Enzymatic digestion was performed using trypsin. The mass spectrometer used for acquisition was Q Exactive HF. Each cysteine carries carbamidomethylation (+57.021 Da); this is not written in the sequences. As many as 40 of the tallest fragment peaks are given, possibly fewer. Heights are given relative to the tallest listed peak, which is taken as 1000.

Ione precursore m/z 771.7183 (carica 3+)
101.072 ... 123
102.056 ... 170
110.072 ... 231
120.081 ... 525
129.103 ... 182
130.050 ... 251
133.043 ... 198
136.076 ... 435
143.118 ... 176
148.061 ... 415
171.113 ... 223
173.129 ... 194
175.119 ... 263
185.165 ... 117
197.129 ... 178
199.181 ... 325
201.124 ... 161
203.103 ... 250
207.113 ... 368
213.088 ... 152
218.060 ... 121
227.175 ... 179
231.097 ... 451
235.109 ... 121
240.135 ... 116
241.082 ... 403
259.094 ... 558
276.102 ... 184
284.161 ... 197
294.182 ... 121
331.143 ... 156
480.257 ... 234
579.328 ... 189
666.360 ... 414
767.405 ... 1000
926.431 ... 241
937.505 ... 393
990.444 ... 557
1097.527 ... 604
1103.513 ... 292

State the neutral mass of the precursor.
From (m/z − 1.00728) × 3 we get 2312.133 Da.

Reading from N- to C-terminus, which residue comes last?
Arginine, symbol R.

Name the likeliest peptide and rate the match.
- LLM[+15.9949]YSHDNIICGITSVAFSR, probability 98%

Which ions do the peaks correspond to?
- 767.405: y7
- 1097.527: y10
- 990.444: b8
- 120.081: imm F
- 136.076: imm Y
- 666.360: y6
- 937.505: y9
- 207.113: int(FS-CO)
- 199.181: a2
- 1103.513: b9
- 175.119: y1
- 926.431: b8-CH4SO
- 480.257: y4
- 110.072: imm H
- 171.113: int(GI)
- 133.043: imm C(cam)
- 579.328: y5
- 227.175: b2
- 143.118: int(GI-CO)
- 331.143: int(ICG)
- 235.109: int(FS)
- 218.060: int(CG)

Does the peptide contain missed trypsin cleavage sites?
No missed cleavages.